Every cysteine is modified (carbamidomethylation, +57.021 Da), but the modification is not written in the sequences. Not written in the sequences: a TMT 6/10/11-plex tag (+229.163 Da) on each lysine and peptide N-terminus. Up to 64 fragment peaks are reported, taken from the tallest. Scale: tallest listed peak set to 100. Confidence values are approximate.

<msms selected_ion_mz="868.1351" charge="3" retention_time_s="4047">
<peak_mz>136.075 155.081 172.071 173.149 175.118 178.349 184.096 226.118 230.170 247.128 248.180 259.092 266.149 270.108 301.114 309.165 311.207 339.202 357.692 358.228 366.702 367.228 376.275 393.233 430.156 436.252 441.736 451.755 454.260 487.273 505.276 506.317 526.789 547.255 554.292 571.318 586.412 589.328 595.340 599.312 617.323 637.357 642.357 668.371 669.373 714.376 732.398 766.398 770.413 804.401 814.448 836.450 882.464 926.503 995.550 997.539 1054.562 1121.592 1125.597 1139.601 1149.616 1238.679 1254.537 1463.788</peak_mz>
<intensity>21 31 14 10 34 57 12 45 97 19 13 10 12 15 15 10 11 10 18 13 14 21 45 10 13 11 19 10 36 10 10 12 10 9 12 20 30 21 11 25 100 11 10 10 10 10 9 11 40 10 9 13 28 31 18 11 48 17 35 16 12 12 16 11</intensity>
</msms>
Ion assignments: {"b3": 617.32, "tag ion": 230.17, "y12": 1054.56, "internal-PGA": 226.12, "y8": 770.41, "b2": 454.26, "y13": 1125.60, "y1": 175.12, "internal-PG": 155.08, "y10": 926.50, "b6": 882.46, "b3-H2O": 599.31, "b1": 367.23, "Y immonium": 136.08, "a3": 589.33, "y5": 571.32, "b6²⁺": 441.74, "b7": 995.55, "b4²⁺": 357.69, "b9-H2O": 1121.59, "b9": 1139.60, "y14": 1238.68, "internal-PPA": 266.15, "y5-NH3": 554.29, "y11": 997.54, "y17": 1463.79, "b2-H2O": 436.25, "internal-PALG": 339.20, "b3²⁺": 309.17, "y6": 642.36, "b4": 714.38, "b8²⁺": 526.79, "y17²⁺": 732.40}
Best candidate: HSYPPALGSPGALAGAGVGAAGPLER (secure, 99%)
Molecular formula: C113[13C]4H185N32[15N]O34; Precursor mass error: -1.2 ppm; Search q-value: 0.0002; Taxon: Homo sapiens; Neutral mass: 2601.383 Da; Residues the ladder does not order: P5-A6, P10-A12, G17-V18, G19-A20, G22-E25

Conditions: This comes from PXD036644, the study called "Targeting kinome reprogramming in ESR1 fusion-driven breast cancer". Organisms in this study: Homo sapiens and Mus musculus. Proteins were subjected to digestion with trypsin. Recorded with HCD fragmentation (instrument: LTQ Orbitrap).